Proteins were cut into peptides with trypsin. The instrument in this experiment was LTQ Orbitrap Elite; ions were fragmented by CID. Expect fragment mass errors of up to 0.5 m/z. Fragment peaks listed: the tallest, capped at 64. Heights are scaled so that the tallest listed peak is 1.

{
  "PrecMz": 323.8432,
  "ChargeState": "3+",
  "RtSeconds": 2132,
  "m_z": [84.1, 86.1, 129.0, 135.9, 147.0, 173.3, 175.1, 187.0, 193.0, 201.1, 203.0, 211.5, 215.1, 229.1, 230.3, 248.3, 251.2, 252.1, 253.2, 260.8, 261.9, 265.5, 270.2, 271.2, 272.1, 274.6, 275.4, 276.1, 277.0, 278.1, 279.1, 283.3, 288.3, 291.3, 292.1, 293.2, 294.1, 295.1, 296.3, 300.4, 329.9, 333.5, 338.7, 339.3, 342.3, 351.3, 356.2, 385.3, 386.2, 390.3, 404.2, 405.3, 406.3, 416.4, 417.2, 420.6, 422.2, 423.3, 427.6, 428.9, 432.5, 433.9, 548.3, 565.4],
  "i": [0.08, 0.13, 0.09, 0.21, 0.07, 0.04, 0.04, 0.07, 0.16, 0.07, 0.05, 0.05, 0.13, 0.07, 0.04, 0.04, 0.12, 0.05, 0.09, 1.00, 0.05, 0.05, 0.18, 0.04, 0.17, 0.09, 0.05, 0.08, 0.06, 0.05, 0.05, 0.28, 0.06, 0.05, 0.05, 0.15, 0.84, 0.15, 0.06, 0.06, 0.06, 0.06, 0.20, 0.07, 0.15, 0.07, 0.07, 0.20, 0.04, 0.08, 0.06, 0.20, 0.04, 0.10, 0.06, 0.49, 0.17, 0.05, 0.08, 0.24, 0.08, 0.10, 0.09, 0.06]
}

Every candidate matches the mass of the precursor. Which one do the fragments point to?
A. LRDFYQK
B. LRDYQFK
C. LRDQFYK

LRDYQFK (B).

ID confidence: 0.99
Fragment assignments: 86.1 imm(L/I) | 129.0 y(1)-H2O | 147.0 y(1) | 193.0 b(3) 2+ | 253.2 b(2)-NH3 | 270.2 b(2) | 274.6 b(4) 2+ | 276.1 y(2)-H2O | 293.2 y(4) 2+ | 294.1 y(2) | 338.7 b(5) 2+ | 385.3 b(3) | 386.2 b(3) iso1 | 405.3 y(3)-NH3 | 406.3 y(3)-NH3 iso1 | 422.2 y(3) | 423.3 y(3) iso1 | 428.9 y(6) 2+ | 548.3 b(4)